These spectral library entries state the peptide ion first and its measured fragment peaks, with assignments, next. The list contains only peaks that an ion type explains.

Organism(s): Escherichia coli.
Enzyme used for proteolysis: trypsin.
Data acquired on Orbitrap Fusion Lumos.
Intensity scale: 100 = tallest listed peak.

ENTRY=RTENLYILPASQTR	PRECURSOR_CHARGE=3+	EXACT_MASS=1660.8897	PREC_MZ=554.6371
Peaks
141.102/2% (int(PA-28))
169.097/2% (int(PA))
175.119/5% (y1)
259.140/1% (y2-17)
276.166/1% (y2)
307.667/1% (b5^2+)
321.172/2% (y6-18^2+)
330.177/24% (y6^2+)
384.188/2% (int(PASQ))
386.719/1% (y7^2+)
387.198/2% (b3)
389.198/2% (b6^2+)
491.257/10% (y4)
501.241/8% (b4)
562.294/13% (y5)
586.330/4% (b10^2+)
614.325/31% (b5)
641.337/2% (y6-18)
642.320/3% (y6-17)
659.347/100% (y6)
749.393/5% (a6)
772.430/12% (y7)
777.388/39% (b6)
862.477/19% (a7)
885.514/7% (y8)
890.471/38% (b7)
975.561/7% (a8)
1003.556/9% (b8)
How sure: 0.99

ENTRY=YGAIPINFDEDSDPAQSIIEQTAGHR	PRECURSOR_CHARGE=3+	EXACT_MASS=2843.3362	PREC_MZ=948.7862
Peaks
175.119/16% (y1)
183.149/27% (int(IP-28))
211.144/20% (int(IP))
221.092/67% (b2)
227.175/8% (int(II))
262.118/10% (int(NF))
292.129/100% (b3)
297.155/11% (int(PAQ))
325.187/19% (int(PIN))
369.199/8% (y3)
384.188/6% (int(PAQS))
440.236/10% (y4)
472.255/8% (int(PINF))
541.284/15% (y5)
587.282/12% (int(PINFD))
669.342/20% (y6)
704.371/9% (y13^2+)
780.372/7% (y7-18)
798.384/41% (y7)
911.470/64% (y8)
1024.552/19% (y9)
1094.566/10% (y10-17)
1111.585/50% (y10)
1220.572/12% (y22^2+)
1239.641/11% (y11)
1310.679/9% (y12)
1390.712/7% (y13-17)
1407.735/57% (y13)
How sure: 0.99

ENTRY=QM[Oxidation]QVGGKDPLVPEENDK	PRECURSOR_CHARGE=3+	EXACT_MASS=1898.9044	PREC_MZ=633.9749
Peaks
183.149/10% (int(PL-28))
199.108/3% (int(PE-28))
211.144/7% (int(PL))
227.103/3% (int(PE))
259.075/6% (b2-17)
262.140/6% (y2)
276.102/7% (b2)
310.213/3% (int(PLV))
326.172/4% (int(DPL))
356.146/4% (int(PEE))
358.172/8% (y3-18)
366.165/19% (y6^2+)
376.183/9% (y3)
387.133/10% (b3-17)
421.696/8% (b8-18^2+)
470.189/5% (int(PEEN))
470.222/4% (b9-18^2+)
485.219/4% (b4-18)
486.202/4% (b4-17)
488.199/3% (y4-17)
505.226/9% (y4)
520.768/3% (y9^2+)
526.764/5% (b10-18^2+)
535.770/4% (b10^2+)
576.298/5% (b11-18^2+)
585.216/11% (int(PEEND))
616.257/7% (y5-18)
628.306/3% (precursor-17^3+)
713.312/5% (y6-18)
714.297/5% (y6-17)
731.321/100% (y6)
830.389/16% (y7)
842.384/4% (b8-18)
843.368/15% (b8-17)
943.473/3% (y8)
1040.525/9% (y9)
1053.505/9% (b10-17)
How sure: 0.99

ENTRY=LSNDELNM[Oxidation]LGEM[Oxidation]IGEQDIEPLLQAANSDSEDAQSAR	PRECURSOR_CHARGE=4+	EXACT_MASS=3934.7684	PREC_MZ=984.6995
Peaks
175.119/35% (y1)
183.149/37% (int(PL-28))
186.087/18% (int(AN))
200.103/14% (int(QA))
201.123/13% (b2)
211.144/41% (int(PL))
242.150/17% (int(LQ))
244.093/15% (int(QD))
315.130/14% (int(GEQ))
324.228/24% (int(PLL))
333.188/28% (y3)
334.107/23% (int(GEM[Oxidation]))
430.156/18% (int(GEQD))
430.194/13% (b4)
447.191/18% (int(M[Oxidation]LGE))
452.286/32% (int(PLLQ))
461.246/22% (y4)
472.204/13% (int(NDEL))
486.219/12% (int(EQDI))
523.324/22% (int(PLLQA))
532.284/64% (y5)
559.235/15% (b5)
647.310/41% (y6)
672.321/21% (b6)
776.352/22% (y7)
863.385/82% (y8)
878.412/13% (y17-17^2+)
886.925/20% (y17^2+)
916.370/12% (b8-17)
933.399/26% (b8)
978.411/56% (y9)
1029.455/12% (b9-17)
1046.478/16% (b9)
1065.444/79% (y10)
1162.464/31% (y11-17)
1179.485/100% (y11)
1232.541/20% (b11)
1233.498/21% (y12-17)
1250.525/64% (y12)
1304.538/22% (y13-17)
1321.560/61% (y13)
1379.586/12% (b12)
1432.595/21% (y14-17)
1449.618/31% (y14)
1772.844/14% (y17)
How sure: 0.99